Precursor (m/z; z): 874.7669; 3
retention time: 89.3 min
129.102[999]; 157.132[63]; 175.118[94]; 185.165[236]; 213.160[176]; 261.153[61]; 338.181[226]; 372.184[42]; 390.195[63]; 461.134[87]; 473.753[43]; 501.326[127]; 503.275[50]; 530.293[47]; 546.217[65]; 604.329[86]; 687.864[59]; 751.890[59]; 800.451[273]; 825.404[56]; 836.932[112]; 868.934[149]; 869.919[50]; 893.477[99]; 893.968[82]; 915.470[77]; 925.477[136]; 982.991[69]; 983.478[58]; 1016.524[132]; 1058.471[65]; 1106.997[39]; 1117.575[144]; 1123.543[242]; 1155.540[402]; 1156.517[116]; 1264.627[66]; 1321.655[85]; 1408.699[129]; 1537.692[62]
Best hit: ALKPPC[Trioxidation]DLSM[Oxidation]QSVEIAGTTDGIRR - very likely, 90%
Molecular formula: C107H184N32O40S2; Calculated mass: 2621.2789 Da; Precursor error: -0.0 ppm; Explained intensity: 36%; Bonds covered: 13 of 23; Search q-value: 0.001; Organism: Mus musculus; Residues whose order the peaks leave open: A1-K3, S12-E14, A16-D20, G21-R23
Assignments: 175.12 (y1), 501.33 (y4), 473.75 (y9++), 530.29 (y10++), 687.86 (y13++), 751.89 (y14++), 825.40 (y15++), 868.93 (y16++), 925.48 (y17++), 982.99 (y18++), 1058.47 (y19++), 1107.00 (y20++), 1155.54 (y21++), 800.45 (y7-H2O), 836.93 (y16-CH4SO++), 157.13 (a2), 461.13 (int(PPC[Trioxidation]D))

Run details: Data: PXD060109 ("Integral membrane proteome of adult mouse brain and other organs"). The biological source of the sample is Mus musculus. The sample: genotype: wild type; material: heart; extract: integral membrane fraction (carbonate-extracted); time: adult. The digest was prepared with trypsin.